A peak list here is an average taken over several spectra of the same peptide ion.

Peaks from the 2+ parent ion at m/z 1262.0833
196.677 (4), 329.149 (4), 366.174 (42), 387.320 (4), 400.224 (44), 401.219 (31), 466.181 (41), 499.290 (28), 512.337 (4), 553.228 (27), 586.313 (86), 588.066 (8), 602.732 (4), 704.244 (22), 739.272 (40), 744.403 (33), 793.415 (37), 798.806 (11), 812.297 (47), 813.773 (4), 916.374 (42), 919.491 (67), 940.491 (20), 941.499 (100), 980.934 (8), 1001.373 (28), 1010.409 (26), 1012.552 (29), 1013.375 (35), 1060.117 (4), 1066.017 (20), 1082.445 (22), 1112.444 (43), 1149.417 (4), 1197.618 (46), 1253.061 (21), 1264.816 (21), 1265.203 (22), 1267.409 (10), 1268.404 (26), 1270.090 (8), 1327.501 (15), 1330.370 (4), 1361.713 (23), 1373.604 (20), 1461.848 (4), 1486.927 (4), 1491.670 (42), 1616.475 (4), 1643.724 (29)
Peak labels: y3 +PQR = 400.22, y4 +V = 499.29, y5 +S = 586.31, y7 +AS = 744.40, y9 +PV = 940.49, b4 = 466.18, b5 +S = 553.23, b7 +DA = 739.27, b13 = 1327.50, precursor-H2O^2+ = 1253.06
Ranking:
1. TNYSSDASGEVTDGGAAPVASSVPQR [probable]
Modifications: none
Monoisotopic mass: 2522.1521 Da
Matched intensity: 28%
Backbone bonds with an ion: 9 of 25

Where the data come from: Source species: Zea mays. Fragmented by CID.